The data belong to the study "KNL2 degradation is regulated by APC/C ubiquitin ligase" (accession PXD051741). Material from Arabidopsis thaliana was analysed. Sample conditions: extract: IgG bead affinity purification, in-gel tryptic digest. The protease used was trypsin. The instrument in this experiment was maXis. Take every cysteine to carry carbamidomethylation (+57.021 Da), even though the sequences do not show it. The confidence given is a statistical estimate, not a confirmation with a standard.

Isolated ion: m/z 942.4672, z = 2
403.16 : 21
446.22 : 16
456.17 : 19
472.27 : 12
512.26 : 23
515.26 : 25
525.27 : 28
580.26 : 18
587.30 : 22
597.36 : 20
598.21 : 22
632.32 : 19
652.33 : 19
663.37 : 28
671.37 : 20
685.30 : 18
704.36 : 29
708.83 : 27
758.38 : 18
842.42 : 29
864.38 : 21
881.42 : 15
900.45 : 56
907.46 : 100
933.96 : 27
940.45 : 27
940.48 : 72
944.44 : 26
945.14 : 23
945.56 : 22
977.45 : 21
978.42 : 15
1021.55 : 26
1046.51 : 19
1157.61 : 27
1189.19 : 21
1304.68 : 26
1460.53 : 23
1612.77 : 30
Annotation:
y8 907.46
y10 +HL 1157.61
y11 +F 1304.68
b5 580.26
b7 +FH 864.38
b14 1612.77
internal FHLN 512.26
What it could be:
1. SLYDTFHLNFSSSIPR (90%)
Chemical formula: C86H126N22O26 | Mass error: -0.8 ppm | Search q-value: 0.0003 | Precursor neutral mass: 1882.920 Da